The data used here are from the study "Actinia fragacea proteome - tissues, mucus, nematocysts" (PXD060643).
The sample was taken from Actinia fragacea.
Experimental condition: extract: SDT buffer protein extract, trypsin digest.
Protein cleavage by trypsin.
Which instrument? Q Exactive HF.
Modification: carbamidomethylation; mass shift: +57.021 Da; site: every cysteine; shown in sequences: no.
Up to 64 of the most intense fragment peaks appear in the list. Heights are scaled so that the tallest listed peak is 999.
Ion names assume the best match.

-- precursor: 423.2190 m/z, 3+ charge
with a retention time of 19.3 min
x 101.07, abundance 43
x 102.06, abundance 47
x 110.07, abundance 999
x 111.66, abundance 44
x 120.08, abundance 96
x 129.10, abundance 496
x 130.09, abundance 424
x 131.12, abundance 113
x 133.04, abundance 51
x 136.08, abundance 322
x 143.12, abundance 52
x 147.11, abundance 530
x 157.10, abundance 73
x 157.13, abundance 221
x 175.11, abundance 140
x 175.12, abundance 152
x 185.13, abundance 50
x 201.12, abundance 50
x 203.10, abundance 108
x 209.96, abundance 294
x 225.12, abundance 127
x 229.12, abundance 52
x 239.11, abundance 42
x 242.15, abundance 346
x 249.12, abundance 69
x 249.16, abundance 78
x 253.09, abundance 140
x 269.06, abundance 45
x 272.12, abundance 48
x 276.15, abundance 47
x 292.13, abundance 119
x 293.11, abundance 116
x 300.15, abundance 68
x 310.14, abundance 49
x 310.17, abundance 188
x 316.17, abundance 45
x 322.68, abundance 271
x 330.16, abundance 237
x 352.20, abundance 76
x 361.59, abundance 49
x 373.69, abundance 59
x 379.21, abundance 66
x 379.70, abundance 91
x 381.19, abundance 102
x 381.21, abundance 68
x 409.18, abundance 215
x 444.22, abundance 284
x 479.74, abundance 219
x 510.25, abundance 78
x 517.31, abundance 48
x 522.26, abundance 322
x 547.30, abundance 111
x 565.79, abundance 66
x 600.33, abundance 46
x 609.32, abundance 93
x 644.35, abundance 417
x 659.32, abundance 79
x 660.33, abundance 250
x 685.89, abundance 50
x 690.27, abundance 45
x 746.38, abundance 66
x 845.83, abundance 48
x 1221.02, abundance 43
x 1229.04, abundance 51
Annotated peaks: y1 at 147.11, y2 at 310.17, y3 at 381.21, y4 at 510.25, y5 at 609.32, y6 at 746.38, y6²⁺ at 373.69, y10²⁺ at 565.79, b2 at 253.09, b4 at 409.18, b5 at 522.26, b6 at 659.32, b6²⁺ at 330.16, b7²⁺ at 379.70, b8²⁺ at 444.22, b9²⁺ at 479.74, y1-H2O at 129.10, y1-NH3 at 130.09, a4 at 381.19, internal GV at 157.10, internal VE-CO at 201.12, internal VE at 229.12, internal DGV at 272.12, internal VEA at 300.15, imm. E at 102.06, imm. H at 110.07, imm. Y at 136.08
Best match: HDGVLHVEAYK
Estimated probability: 99%
Modifications: none | Molecular formula: C57H86N16O17 | Calculated mass: 1266.6357 Da | Precursor error: -0.4 ppm | Matched intensity: 57% | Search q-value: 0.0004 | Neutral mass: 1266.635 Da | Cleavage: one end was not made by the enzyme | Stretches of unproven order: G3-V4